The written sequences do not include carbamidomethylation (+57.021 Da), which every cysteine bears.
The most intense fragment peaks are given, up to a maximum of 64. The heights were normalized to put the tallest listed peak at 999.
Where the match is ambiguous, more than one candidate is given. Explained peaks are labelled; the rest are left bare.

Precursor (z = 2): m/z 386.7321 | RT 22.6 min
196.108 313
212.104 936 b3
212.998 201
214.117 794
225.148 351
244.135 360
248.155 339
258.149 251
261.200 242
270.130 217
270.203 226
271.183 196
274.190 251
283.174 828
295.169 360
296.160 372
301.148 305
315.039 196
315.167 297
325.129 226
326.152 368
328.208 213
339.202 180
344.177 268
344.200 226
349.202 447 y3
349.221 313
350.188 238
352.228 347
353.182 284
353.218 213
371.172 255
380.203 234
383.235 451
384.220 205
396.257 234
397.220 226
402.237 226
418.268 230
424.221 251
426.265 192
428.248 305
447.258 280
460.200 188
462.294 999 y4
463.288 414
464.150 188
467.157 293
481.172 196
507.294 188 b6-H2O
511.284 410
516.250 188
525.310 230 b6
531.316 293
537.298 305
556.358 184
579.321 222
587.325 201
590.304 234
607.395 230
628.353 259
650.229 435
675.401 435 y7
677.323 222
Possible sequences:
1. PGGVITTK - high
Mods: none; Chemical formula: C34H61N9O11; Intensity explained: 16%; Bonds covered: 5 of 7; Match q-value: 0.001; Observed mass: 771.450 Da

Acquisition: The study covers Saccharomyces cerevisiae and Escherichia coli str. K-12 substr. W3110. Experimental condition: extract: newly synthesised protein eluate (amino acid-blocked streptavidin beads). enzyme=trypsin. For these measurements the instrument was Bruker Daltonics timsTOF series.